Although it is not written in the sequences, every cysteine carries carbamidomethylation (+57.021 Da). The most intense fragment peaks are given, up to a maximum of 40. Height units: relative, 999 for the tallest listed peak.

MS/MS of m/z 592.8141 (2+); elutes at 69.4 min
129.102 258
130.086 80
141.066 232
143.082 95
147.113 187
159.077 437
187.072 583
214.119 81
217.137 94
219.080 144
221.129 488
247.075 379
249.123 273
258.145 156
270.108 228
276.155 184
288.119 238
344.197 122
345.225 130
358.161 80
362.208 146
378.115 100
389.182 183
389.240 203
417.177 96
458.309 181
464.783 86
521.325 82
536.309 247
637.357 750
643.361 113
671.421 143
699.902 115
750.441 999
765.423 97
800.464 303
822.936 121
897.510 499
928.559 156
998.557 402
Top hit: GETFLTFLEK [0.99]
Formula: C56H85N11O17
Precursor mass error: +1.0 ppm
Intensity explained: 69%
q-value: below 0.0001
Source protein: Metalloprotease (SMUL_2227, A0AA86E027)
Location: 28-37
Stretches of unproven order: G1-E2
Peak annotations:
129.102  y1-18
130.086  y1-17
147.113  y1
159.077  a2
187.072  b2
221.129  int(TF-28)
249.123  int(TF)
258.145  y2-18
270.108  b3-18
276.155  y2
288.119  b3
344.197  int(TFL-18)
362.208  int(TFL)
389.240  y3
417.177  b4-18
536.309  y4
637.357  y5
750.441  y6
897.510  y7
998.557  y8
Further peaks fit a co-eluting peptide: MDMLEDLKENVILGR (3+), giving b2 247.075, y3 345.225, b3 378.115, y4 458.309, y6 671.421, y7 800.464, y8 928.559

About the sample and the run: Species listed for the study: Sulfurospirillum multivorans and Sulfurospirillum cavolei NBRC 109482. Proteomics of Sulfurospirillum multivorans and Sulfurospirillum cavolei to study fermentative hydrogen production. Cells were grown on pyruvate alone (fermentation) or pyruvate with fumarate as electron acceptor (respiration), and their proteomes were compared to identify the hydrogenase and enzymes involved in fermentation. Experimental condition: material: cells; extract: crude extract, short SDS gel cleanup. Protein cleavage by trypsin. Instrument: Orbitrap Fusion (fragmentation by HCD).